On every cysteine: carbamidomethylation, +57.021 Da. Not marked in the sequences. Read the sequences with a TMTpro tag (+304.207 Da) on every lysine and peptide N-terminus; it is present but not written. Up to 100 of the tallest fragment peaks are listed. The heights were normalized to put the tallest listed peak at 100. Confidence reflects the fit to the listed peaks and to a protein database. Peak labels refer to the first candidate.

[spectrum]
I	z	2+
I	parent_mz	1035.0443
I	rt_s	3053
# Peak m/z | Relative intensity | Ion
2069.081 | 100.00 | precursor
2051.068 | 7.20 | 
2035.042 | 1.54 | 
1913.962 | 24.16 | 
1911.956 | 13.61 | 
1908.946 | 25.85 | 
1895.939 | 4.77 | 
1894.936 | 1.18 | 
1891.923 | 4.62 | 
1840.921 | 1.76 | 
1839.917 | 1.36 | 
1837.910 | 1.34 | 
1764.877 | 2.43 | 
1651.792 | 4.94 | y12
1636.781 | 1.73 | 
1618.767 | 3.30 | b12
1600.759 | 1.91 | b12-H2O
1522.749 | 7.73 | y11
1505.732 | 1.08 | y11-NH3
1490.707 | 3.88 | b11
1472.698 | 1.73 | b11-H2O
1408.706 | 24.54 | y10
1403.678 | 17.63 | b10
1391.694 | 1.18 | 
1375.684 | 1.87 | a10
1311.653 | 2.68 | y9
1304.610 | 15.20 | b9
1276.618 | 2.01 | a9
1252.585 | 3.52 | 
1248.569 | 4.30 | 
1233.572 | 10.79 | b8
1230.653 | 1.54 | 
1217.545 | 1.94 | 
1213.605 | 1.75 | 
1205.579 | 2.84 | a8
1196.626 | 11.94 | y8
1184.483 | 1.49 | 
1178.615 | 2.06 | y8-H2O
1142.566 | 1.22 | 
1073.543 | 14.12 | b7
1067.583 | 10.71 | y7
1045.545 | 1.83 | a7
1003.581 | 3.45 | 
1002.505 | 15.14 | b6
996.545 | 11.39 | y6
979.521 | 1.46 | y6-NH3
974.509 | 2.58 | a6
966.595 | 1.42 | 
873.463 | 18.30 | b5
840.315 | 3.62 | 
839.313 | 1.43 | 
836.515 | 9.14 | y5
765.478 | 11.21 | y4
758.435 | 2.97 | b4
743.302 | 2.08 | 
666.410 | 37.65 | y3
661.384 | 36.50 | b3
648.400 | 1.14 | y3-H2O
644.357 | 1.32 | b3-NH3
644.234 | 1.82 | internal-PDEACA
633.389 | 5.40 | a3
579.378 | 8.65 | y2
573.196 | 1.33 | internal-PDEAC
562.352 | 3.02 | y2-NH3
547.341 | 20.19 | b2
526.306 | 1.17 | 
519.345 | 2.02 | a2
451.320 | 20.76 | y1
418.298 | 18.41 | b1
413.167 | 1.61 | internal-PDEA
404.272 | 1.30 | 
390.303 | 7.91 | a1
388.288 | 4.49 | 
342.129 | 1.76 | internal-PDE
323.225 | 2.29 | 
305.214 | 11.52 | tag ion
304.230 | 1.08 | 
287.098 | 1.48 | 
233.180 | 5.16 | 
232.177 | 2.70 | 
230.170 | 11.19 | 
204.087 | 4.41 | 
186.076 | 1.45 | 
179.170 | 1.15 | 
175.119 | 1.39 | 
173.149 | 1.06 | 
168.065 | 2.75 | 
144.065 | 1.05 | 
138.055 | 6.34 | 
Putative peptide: LENPDEACAVSQK - 99%
Calculated mass: 2068.0756 Da; Mass error: -0.8 ppm; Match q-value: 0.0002; Measured neutral mass: 2068.074 Da

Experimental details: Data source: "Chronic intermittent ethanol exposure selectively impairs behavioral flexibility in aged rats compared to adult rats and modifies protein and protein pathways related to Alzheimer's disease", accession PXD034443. Sample source (organism): Rattus norvegicus. Recorded for this sample: material: hippocampus; time: young adult (8 weeks old at start); tmt mix: ethanol gavage and water gavage rats; fraction: 17. Enzyme: trypsin. Instrument used: Q Exactive HF.